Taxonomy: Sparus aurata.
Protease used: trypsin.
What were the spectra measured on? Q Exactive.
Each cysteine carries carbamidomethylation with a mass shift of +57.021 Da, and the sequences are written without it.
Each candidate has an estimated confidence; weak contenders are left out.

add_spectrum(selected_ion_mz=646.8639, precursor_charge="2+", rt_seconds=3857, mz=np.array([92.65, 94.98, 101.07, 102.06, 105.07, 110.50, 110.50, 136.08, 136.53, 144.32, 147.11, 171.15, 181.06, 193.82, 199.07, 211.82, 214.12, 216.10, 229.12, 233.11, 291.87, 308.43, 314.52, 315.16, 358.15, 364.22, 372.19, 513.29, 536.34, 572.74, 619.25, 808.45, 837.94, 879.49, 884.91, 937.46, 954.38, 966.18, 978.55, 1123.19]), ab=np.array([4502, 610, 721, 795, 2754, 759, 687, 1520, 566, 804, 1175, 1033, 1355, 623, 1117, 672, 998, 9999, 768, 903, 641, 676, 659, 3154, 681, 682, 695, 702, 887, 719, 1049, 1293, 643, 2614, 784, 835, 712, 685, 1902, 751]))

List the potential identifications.
SQVVAGTNYLLK
Conf.: very strong
Alternative assignments: -

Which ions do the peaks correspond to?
{"y(1) +K": 147.11, "y(4) +YLL": 536.34, "y(7) +GTN": 808.45, "y(8) +A": 879.49, "y(9) +V": 978.55, "b(2) +SQ": 216.10, "b(3) +V": 315.16, "b(2)-NH3": 199.07, "imm Q": 101.07, "imm Y": 136.08}

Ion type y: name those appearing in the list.
y1, y4, y7, y8 and y9.